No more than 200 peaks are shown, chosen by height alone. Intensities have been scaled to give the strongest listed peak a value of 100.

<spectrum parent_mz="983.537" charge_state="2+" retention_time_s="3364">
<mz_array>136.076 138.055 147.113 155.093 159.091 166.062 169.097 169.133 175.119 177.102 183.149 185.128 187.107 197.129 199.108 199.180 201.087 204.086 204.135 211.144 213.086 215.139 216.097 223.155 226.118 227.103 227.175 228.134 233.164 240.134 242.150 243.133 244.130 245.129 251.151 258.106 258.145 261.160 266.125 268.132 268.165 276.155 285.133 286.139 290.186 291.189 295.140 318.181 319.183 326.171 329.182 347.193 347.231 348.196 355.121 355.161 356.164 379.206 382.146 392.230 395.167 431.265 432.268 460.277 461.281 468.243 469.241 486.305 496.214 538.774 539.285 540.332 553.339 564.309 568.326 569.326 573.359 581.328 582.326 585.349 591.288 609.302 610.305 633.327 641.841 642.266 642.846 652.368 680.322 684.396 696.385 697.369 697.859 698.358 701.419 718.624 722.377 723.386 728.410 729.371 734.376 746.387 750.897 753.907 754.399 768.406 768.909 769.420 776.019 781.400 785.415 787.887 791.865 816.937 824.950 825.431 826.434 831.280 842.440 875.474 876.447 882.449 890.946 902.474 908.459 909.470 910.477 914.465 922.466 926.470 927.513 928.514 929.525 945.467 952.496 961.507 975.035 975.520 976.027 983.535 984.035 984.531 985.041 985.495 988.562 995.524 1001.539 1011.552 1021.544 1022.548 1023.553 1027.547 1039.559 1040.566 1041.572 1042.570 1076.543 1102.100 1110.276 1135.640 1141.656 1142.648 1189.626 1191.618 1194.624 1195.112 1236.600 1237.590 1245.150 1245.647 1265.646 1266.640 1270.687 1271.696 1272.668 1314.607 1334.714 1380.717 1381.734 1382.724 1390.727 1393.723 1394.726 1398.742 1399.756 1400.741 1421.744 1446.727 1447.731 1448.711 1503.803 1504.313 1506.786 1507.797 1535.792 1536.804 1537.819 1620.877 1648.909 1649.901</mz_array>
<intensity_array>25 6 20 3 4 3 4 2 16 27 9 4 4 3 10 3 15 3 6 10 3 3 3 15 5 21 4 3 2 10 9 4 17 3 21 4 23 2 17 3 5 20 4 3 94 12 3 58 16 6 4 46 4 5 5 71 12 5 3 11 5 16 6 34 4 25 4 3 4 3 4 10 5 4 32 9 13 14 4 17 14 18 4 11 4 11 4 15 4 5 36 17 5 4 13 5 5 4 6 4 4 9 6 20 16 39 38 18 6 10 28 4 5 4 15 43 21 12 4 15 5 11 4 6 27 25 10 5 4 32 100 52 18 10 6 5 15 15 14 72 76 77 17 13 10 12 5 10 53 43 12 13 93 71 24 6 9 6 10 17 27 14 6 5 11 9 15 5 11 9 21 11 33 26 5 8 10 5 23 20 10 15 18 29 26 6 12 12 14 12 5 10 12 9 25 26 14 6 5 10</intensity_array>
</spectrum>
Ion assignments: {"147.113": "y1+ +K", "276.155": "y2+ +E", "347.193": "y3+ +A", "460.277": "y4+ +L", "573.359": "y5+ +L", "701.419": "y6+ +Q", "927.513": "y8+ +PE", "1141.656": "y10+ +TL", "1270.687": "y11+ +E", "1398.742": "y12+ +Q", "1535.792": "y13+ +H", "768.406": "y13++", "1648.909": "y14+ +L", "824.950": "y14++", "318.181": "b2+ +(cam)-FL", "431.265": "b3+ +L", "568.326": "b4+ +H", "696.385": "b5+ +Q", "825.431": "b6+ +E", "926.470": "b7+ +T", "1039.559": "b8+ +L", "1265.646": "b10+ +PE", "633.327": "b10++", "1393.723": "b11+ +Q", "697.369": "b11++", "1506.786": "b12+ +L", "753.907": "b12++", "258.145": "y2-H2O+", "329.182": "y3-H2O+", "684.396": "y6-NH3+", "1380.717": "y12-H2O+", "1381.734": "y12-NH3+", "908.459": "b7-H2O+", "1021.544": "b8-H2O+", "177.102": "a1+", "290.186": "a2+", "540.332": "a4+", "975.035": "precursor-NH3++", "983.535": "precursor++", "183.149": "internal LP-CO", "185.128": "internal LA", "197.129": "internal TL-H2O", "199.108": "internal PE-CO", "199.180": "internal LL-CO", "201.087": "internal AE", "211.144": "internal LP", "215.139": "internal TL", "223.155": "internal LH-CO", "227.103": "internal PE", "227.175": "internal LL", "242.150": "internal QL", "251.151": "internal LH", "258.106": "internal QE", "266.125": "internal HQ", "355.161": "internal PEQ", "379.206": "internal LHQ", "395.167": "internal HQE", "468.243": "internal LPEQ", "496.214": "internal HQET", "581.328": "internal PEQLL", "652.368": "internal PEQLLA", "291.189": "a2+ iso1", "319.183": "b2+ iso1", "348.196": "y3+ iso1", "356.164": "internal PEQ iso1", "432.268": "b3+ iso1", "461.281": "y4+ iso1", "569.326": "b4+ iso1", "582.326": "internal PEQLL iso1", "768.909": "y13++ iso1", "826.434": "b6+ iso1", "909.470": "b7-H2O+ iso1", "910.477": "b7-H2O+ iso2", "928.514": "y8+ iso1", "929.525": "y8+ iso2", "984.035": "precursor++ iso1", "984.531": "precursor++ iso2", "985.041": "precursor++ iso3", "1022.548": "b8-H2O+ iso1", "1023.553": "b8-H2O+ iso2", "1040.566": "b8+ iso1", "1041.572": "b8+ iso2", "1042.570": "b8+ iso3", "1266.640": "b10+ iso1", "1271.696": "y11+ iso1", "1394.726": "b11+ iso1", "1399.756": "y12+ iso1", "1507.797": "b12+ iso1", "1536.804": "y13+ iso1", "1537.819": "y13+ iso2"}
Rank 1: (cam)-FLLHQETLPEQLLAEK 0.65; alternatively anything else 0.35
Observed mass: 1965.059 Da

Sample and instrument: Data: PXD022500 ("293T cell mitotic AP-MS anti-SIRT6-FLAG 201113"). The sample was sourced from Homo sapiens. Paclitaxel-arrested 293T cells lysed, anti-FLAG immunoprecipitation, SDS-PAGE, in-gel tryptic digestion; nano-LC C18 120 min gradient, Q Exactive HF-X DDA, ion trap CID MS/MS; Sequest HT/Proteome Discoverer and SAINT scoring. Experimental condition: strain: HEK293T; material: cells; treatment: paclitaxel (mitotic arrest); time: mitosis; medium: DMEM with 10% fetal bovine serum; extract: anti-FLAG immunoprecipitation, in-gel digest. The protease here was trypsin. Fragmentation used: HCD.